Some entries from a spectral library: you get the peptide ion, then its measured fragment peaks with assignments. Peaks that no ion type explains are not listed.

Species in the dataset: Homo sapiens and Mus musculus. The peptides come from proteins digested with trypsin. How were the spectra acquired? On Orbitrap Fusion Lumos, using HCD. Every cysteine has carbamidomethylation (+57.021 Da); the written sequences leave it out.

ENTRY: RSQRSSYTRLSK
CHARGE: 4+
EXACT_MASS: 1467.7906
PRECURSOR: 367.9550
│ m/z │ Relative │ ion │
│ 147.113 │ 289 │ y1 │
│ 244.141 │ 244 │ b2 │
│ 264.654 │ 231 │ b4(2+) │
│ 351.686 │ 386 │ b6(2+) │
│ 372.200 │ 236 │ b3 │
│ 374.864 │ 999 │ b9(3+) │
│ 441.570 │ 692 │ b11(3+) │
│ 553.280 │ 246 │ b9-NH3(2+) │
//
Confidence in the match: 99%

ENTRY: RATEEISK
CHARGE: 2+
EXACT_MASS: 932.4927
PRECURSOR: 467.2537
│ m/z │ Relative │ ion │
│ 147.113 │ 234 │ y1 │
│ 216.134 │ 152 │ y2-H2O │
│ 217.118 │ 26 │ y2-NH3 │
│ 234.145 │ 491 │ y2 │
│ 294.143 │ 16 │ b5(2+) │
│ 329.193 │ 17 │ b3 │
│ 347.229 │ 103 │ y3 │
│ 394.201 │ 52 │ b7(2+) │
│ 476.272 │ 33 │ y4 │
│ 559.284 │ 100 │ a5 │
│ 570.252 │ 53 │ b5-NH3 │
│ 587.279 │ 999 │ b5 │
│ 672.368 │ 294 │ a6 │
│ 683.337 │ 26 │ b6-NH3 │
│ 700.362 │ 636 │ b6 │
│ 706.361 │ 15 │ y6 │
│ 759.399 │ 152 │ a7 │
│ 769.383 │ 96 │ b7-H2O │
│ 777.398 │ 31 │ y7 │
│ 787.394 │ 430 │ b7 │
//
Confidence in the match: 99%

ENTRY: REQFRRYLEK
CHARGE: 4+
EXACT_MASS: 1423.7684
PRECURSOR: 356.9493
│ m/z │ Relative │ ion │
│ 147.113 │ 343 │ y1 │
│ 258.145 │ 220 │ y2-H2O │
│ 286.152 │ 317 │ b2 │
│ 291.832 │ 488 │ b6(3+) │
│ 346.187 │ 411 │ b7(3+) │
│ 383.882 │ 387 │ b8(3+) │
│ 414.210 │ 186 │ b3 │
│ 426.896 │ 999 │ b9(3+) │
│ 428.731 │ 504 │ b6-NH3(2+) │
│ 437.244 │ 208 │ b6(2+) │
│ 510.263 │ 631 │ b7-NH3(2+) │
│ 566.804 │ 334 │ b8-NH3(2+) │
│ 631.326 │ 216 │ b9-NH3(2+) │
//
Confidence in the match: 99%

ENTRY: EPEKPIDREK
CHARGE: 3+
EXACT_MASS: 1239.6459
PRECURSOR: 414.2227
│ m/z │ Relative │ ion │
│ 147.113 │ 141 │ y1 │
│ 209.092 │ 380 │ b2-H2O │
│ 216.632 │ 235 │ y3(2+) │
│ 258.145 │ 124 │ y2-H2O │
│ 338.135 │ 79 │ b3-H2O │
│ 370.209 │ 101 │ y6-H2O(2+) │
│ 371.208 │ 132 │ y9(3+) │
│ 379.214 │ 812 │ y6(2+) │
│ 408.219 │ 999 │ prec-H2O(3+) │
│ 432.256 │ 166 │ y3 │
│ 443.261 │ 305 │ y7(2+) │
│ 466.229 │ 107 │ b4-H2O │
│ 498.777 │ 226 │ y8-H2O(2+) │
│ 529.273 │ 138 │ y4-H2O │
│ 530.259 │ 124 │ y4-NH3 │
│ 547.284 │ 794 │ y4 │
│ 547.778 │ 220 │ b9(2+) │
│ 563.282 │ 212 │ b5-H2O │
│ 611.315 │ 94 │ int. PIDRE │
│ 660.367 │ 374 │ y5 │
│ 739.410 │ 103 │ y6-H2O │
│ 740.396 │ 134 │ y6-NH3 │
│ 757.419 │ 905 │ y6 │
//
Confidence in the match: 99%